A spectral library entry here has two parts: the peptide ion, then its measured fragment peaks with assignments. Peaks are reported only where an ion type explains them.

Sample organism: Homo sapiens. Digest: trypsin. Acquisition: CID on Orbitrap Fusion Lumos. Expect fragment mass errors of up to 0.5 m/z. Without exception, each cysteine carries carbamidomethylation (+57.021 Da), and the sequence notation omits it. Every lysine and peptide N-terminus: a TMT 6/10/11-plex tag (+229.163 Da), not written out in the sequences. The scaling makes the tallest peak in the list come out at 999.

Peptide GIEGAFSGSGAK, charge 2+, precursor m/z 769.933
(287.2, 217) b1, (372.3, 184) a2, (376.3, 291) y1, (400.3, 239) b2, (501.4, 148) a3, (504.4, 295) y3,
(529.4, 801) b3, (586.4, 250) b4, (591.4, 175) y4, (629.4, 176) a5, (648.4, 391) y5, (657.4, 483) b5,
(735.5, 536) y6, (761.0, 567) prec-H2O^2+, (804.5, 347) b6, (882.6, 579) y7, (891.5, 277) b7, (948.6, 160) b8,
(953.6, 143) y8, (1010.6, 999) y9, (1035.6, 184) b9, (1092.6, 119) b10, (1139.7, 502) y10, (1163.7, 361) b11,
(1252.8, 120) y11
Confidence: confident, 99%

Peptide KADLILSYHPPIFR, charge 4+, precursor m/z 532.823
(266.8, 87) y4^2+, (315.4, 952) y5^2+, (384.0, 88) y6^2+, (387.5, 216) b3^2+, (435.3, 53) y3, (443.9, 83) b4^2+,
(600.7, 643) b7^2+, (629.4, 999) y5, (658.7, 91) b2, (678.6, 105) y11^2+, (682.0, 283) b8^2+, (750.9, 751) b9^2+
Confidence: confident, 99%

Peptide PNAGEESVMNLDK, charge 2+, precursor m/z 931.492
(376.3, 999) y1, (377.3, 263) y1 iso1, (441.3, 156) b2, (491.4, 167) y2, (512.4, 143) b3, (698.5, 273) b5,
(699.4, 156) b5 iso1, (718.5, 201) y4, (827.5, 320) b6, (849.6, 249) y5, (914.4, 282) b7, (915.4, 192) b7 iso1,
(1013.6, 180) b8, (1035.7, 204) y7, (1350.8, 155) y10, (1486.8, 464) b12
Confidence: confident, 99%

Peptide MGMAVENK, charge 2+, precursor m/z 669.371
(333.3, 184) a1, (361.3, 337) b1, (376.3, 275) y1, (418.3, 209) b2, (472.3, 93) y2-H2O, (473.2, 131) y2-NH3,
(490.4, 836) y2, (521.3, 157) a3, (549.3, 549) b3, (592.5, 80) a4, (619.4, 723) y3, (660.7, 793) prec-H2O^2+,
(691.5, 80) a5, (718.5, 509) y4, (719.4, 583) b5, (789.5, 730) y5, (848.5, 805) b6, (920.6, 245) y6,
(962.5, 233) b7, (963.5, 154) b7 iso1, (977.6, 999) y7, (978.6, 77) y7 iso1
Confidence: confident, 99%